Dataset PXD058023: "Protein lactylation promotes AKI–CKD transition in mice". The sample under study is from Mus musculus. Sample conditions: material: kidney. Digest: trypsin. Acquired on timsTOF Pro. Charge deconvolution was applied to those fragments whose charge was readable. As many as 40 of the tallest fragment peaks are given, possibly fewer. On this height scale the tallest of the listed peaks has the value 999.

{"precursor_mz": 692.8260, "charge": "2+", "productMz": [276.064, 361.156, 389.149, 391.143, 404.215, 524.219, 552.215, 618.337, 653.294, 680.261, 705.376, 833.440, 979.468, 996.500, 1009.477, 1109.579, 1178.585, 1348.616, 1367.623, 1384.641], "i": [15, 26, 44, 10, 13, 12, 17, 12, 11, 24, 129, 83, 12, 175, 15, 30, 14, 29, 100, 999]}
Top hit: C(cam)DIYQSK(hib)EAGK
Certainty: 90%
Formula: C58H93N15O22S | Calculated mass: 1383.6340 Da | Precursor error: +2.5 ppm | Matched intensity: 90% | Bonds covered: 6 of 10 | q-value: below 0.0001 | Source protein: Angiotensin-converting enzyme (Ace, P09470) | Location: 1160-1170 | Species: Mus musculus | Measured neutral mass: 1383.637 Da | Stretches of unproven order: C1-D2, E8-K11
Labelled peaks:
b2+: 276.064
a3+: 361.156
b3+: 389.149
y4+: 404.215
a4+: 524.219
b4+: 552.215
y5+: 618.337
b5+: 680.261
y6+: 705.376
y7+: 833.440
y8-NH3+: 979.468
y8+: 996.500
y9+: 1109.579
parent+: 1384.641